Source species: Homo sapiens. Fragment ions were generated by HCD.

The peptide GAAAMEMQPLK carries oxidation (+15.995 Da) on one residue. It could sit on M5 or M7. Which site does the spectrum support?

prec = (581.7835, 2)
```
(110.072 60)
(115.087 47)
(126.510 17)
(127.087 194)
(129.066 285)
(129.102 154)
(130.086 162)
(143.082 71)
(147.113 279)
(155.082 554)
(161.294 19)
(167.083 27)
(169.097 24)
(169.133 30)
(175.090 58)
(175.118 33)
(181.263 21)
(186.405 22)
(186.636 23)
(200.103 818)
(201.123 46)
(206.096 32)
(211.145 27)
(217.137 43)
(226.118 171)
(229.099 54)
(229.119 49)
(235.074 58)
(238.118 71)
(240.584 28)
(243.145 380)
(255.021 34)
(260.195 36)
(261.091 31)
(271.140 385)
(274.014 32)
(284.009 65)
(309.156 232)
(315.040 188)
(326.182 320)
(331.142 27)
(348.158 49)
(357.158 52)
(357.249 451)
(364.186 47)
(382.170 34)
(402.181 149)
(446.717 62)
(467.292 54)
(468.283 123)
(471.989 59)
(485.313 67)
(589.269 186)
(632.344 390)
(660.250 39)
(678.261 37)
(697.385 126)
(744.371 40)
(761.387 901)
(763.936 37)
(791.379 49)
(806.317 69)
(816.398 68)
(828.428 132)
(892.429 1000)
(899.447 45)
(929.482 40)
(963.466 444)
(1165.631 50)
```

Judged by b5 at 402.181, y5 at 632.344 and y6 at 761.387, the fit is to M7 and not to M5. The location is M7: GAAAMEM[Oxidation]QPLK.

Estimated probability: 0.99
Ions assigned:
892.429  y7
761.387  y6
200.103  b3
357.249  y3
963.466  y8
632.344  y5
271.140  b4
243.145  a4
129.066  b2
147.113  y1
226.118  int QP
130.086  y1-NH3
129.102  y1-H2O
402.181  b5
828.428  y7-CH4SO
697.385  y6-CH4SO
468.283  y4-NH3
143.082  int AA
806.317  b8
485.313  y4
446.717  y7²⁺
115.087  int AA-CO
660.250  b7-H2O
678.261  b7
260.195  y2
261.091  int ME
211.145  int PL